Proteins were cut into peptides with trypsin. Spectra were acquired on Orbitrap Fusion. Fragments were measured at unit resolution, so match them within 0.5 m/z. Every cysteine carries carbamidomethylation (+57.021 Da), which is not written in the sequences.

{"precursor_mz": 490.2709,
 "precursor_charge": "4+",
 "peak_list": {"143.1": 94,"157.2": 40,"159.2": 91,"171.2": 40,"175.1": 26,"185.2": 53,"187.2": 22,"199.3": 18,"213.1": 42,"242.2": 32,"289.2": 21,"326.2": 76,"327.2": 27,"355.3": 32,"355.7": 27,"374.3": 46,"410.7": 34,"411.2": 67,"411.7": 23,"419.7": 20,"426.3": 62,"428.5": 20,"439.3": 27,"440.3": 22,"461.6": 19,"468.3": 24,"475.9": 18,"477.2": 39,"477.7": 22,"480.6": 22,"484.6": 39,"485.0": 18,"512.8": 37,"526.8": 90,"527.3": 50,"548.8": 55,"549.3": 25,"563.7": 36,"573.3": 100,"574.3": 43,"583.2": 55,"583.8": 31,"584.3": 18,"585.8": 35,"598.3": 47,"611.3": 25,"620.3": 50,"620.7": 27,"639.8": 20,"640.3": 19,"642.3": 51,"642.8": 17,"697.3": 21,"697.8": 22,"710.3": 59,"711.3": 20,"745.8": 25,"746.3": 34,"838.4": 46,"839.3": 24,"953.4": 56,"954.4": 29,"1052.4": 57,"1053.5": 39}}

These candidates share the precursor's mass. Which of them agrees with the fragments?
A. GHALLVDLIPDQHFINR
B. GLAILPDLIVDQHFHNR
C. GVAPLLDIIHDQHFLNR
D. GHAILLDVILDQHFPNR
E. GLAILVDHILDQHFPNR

The peptide is GLAILPDLIVDQHFHNR (B). Count the b and y ions that match: 6 for A, 22 for B, 6 for C, 6 for D and 11 for E.

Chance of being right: 99%
Fragment matches: {"175.1": "y1 +R", "289.2": "y2 +N", "426.3": "y3 +H", "573.3": "y4 +F", "710.3": "y5 +H", "355.7": "y5^2", "838.4": "y6 +Q", "419.7": "y6^2", "953.4": "y7 +D", "477.2": "y7^2", "1052.4": "y8 +V", "526.8": "y8^2", "583.2": "y9^2 +I", "639.8": "y10^2 +L", "697.8": "y11^2 +D", "746.3": "y12^2 +P", "171.2": "b2 +GL", "242.2": "b3 +A", "355.3": "b4 +I", "468.3": "b5 +L", "143.1": "a2", "574.3": "y4 iso1", "711.3": "y5 iso1", "839.3": "y6 iso1", "954.4": "y7 iso1", "1053.5": "y8 iso1"}